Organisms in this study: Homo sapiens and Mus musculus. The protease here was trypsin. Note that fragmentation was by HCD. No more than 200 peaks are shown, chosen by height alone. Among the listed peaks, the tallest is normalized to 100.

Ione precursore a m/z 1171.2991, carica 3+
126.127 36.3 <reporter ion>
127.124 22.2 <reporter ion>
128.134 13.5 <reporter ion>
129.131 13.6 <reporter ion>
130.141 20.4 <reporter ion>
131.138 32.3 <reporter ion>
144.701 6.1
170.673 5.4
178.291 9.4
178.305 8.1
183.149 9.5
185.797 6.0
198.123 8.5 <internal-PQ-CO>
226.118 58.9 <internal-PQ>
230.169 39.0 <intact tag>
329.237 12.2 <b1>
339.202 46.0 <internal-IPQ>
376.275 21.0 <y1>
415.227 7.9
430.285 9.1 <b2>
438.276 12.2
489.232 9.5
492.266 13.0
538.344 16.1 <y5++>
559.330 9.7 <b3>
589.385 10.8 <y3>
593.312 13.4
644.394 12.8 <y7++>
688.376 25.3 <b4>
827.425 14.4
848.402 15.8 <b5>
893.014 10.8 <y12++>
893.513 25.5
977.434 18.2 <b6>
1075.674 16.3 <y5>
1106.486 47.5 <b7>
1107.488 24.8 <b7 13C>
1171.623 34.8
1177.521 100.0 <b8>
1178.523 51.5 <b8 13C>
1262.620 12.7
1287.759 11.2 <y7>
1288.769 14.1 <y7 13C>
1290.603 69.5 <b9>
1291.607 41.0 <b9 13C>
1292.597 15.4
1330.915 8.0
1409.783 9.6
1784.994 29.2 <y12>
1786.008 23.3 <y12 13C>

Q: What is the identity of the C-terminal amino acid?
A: The residue is lysine (K).

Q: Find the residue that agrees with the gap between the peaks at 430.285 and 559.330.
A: The match is glutamate (E): gap 129.045, residue mass 129.043.

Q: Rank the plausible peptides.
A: (tmt)-VTEEC(cam)EEAIPQLVPIGETPDK(tmt)ENVK(tmt) - high

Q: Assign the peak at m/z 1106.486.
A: m/z 1106.486 is b7: the first 7 residues (VTEECEE), charge 1+.

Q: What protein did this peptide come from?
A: Ribosomal L1 domain-containing protein 1 (Rsl1d1, Q8BVY0, Mus musculus), residues 343 to 367.

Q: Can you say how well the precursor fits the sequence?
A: Compared with the calculated m/z (1171.2985), the error amounts to +0.5 ppm.